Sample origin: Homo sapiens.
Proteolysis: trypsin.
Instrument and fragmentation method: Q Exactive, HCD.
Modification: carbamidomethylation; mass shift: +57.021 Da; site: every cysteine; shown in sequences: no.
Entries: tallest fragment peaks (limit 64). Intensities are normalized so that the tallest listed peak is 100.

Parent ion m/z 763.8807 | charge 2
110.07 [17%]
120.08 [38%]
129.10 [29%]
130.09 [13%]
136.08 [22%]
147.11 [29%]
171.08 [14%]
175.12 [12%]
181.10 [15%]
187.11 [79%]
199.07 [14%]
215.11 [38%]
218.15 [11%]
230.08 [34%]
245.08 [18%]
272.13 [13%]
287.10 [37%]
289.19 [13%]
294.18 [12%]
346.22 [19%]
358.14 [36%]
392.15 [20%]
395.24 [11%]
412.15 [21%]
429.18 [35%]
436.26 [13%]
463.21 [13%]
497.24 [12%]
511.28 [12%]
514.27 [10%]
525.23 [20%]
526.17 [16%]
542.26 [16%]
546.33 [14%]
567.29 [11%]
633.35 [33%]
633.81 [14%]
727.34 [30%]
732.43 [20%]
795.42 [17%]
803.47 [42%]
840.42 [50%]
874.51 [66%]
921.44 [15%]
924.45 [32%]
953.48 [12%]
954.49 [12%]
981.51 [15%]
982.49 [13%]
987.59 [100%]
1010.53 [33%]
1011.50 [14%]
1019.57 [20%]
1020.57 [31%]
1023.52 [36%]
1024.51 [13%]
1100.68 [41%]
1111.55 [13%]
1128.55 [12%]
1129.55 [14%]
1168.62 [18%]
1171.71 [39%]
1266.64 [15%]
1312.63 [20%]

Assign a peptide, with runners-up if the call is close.
DVGSGTGILCMFAAK
Reliability: 99%
Also possible: none in contention

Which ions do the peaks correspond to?
187.11 (a2); 840.42 (y7); 120.08 (imm. F); 215.11 (b2); 1010.53 (y9); 727.34 (y6); 147.11 (y1); 129.10 (y1-H2O); 1312.63 (y13); 1111.55 (y10); 130.09 (y1-NH3); 436.26 (y4); 272.13 (b3); 289.19 (y3); 954.49 (y8 isotope); 953.48 (y8); 497.24 (y9-NH3++); 218.15 (y2); 567.29 (y5)

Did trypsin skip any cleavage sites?
Missed cleavages: none.